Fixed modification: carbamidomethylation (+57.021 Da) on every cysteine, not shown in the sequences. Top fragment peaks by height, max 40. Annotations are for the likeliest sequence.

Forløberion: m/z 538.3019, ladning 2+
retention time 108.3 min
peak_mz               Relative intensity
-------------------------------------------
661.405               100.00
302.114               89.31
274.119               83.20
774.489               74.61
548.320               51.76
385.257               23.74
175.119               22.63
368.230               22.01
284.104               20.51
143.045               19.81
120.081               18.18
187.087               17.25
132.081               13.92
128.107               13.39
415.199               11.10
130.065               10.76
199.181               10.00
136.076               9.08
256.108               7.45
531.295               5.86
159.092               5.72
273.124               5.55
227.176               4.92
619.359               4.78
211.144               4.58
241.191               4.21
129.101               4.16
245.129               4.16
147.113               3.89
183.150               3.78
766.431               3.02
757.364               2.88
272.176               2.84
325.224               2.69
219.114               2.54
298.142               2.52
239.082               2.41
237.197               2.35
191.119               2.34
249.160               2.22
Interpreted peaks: 175.119 = y1 +R | 385.257 = y3 +PL | 548.320 = y4 +Y | 661.405 = y5 +L | 774.489 = y6 +I | 302.114 = b2 +DW | 415.199 = b3 +I | 368.230 = y3-NH3 | 531.295 = y4-NH3 | 284.104 = b2-H2O | 274.119 = a2 | 183.150 = internal PL-CO | 199.181 = internal IL-CO | 211.144 = internal PL | 227.176 = internal IL | 136.076 = imm Y | 159.092 = imm W
Possible peptides:
  DWILYPLR: firm, 99%
PTMs: none
Chemical formula: C53H78N12O12
Theoretical neutral mass: 1074.5862 Da
Mass error: +2.8 ppm
Explained intensity: 78%
Protein: Integrin alpha3 (101746113, A0A076JQH6)
Position in protein: 157-164
Species: Bombyx mori
Residues the ladder does not order: D1-W2, P6-L7

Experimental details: This sample is of Bombyx mori origin. Sample details: material: whole animal; time: pupa, day 3 post-pupation; stage: pupa. Digestion of the proteins employed trypsin. The spectra come from Orbitrap Exploris 480, and fragmentation was by HCD.